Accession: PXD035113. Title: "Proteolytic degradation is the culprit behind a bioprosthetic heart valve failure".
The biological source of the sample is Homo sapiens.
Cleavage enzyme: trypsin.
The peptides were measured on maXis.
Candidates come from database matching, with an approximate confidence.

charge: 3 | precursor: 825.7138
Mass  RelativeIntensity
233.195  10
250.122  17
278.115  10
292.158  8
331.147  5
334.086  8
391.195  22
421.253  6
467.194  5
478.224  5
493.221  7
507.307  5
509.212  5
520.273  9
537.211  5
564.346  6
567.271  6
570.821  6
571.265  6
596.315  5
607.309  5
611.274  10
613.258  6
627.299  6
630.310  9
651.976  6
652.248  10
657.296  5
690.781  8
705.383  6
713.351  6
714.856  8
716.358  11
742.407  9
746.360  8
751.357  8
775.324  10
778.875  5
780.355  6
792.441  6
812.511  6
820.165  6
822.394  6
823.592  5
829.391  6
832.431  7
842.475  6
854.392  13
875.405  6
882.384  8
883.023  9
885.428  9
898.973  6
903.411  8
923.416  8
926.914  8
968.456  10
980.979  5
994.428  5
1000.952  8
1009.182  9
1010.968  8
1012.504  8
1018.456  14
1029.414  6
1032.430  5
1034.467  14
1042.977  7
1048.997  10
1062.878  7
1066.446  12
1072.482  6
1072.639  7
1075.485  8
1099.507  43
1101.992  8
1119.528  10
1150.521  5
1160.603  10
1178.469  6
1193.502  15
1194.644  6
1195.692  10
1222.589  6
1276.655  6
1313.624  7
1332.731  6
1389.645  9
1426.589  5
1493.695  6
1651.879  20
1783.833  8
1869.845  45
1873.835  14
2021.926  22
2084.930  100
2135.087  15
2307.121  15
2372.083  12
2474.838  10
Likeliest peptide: NYISQYSEIAIQMM(+15.99)MHM(+15.99)QPK (confidence 0.15); or NYISQYSEIAIQM(+15.99)M(+15.99)MHMQPK (confidence 0.15); or NYISQYSEIAIQMM(+15.99)M(+15.99)HMQPK (confidence 0.15); or NYISQYSEIAIQM(+15.99)MMHM(+15.99)QPK (confidence 0.15)
Precursor neutral mass: 2474.120 Da
Fragment matches, taking the likeliest candidate:
250.122 a2
278.115 b2
391.195 b3
478.224 b4
926.914 y15-NH3²⁺
1010.968 y17-CH4SO²⁺
1034.467 y17-NH3²⁺
1042.977 y17²⁺
1099.507 y18²⁺
1193.502 y9
1313.624 y11-CH4SO
1869.845 y15
2084.930 y17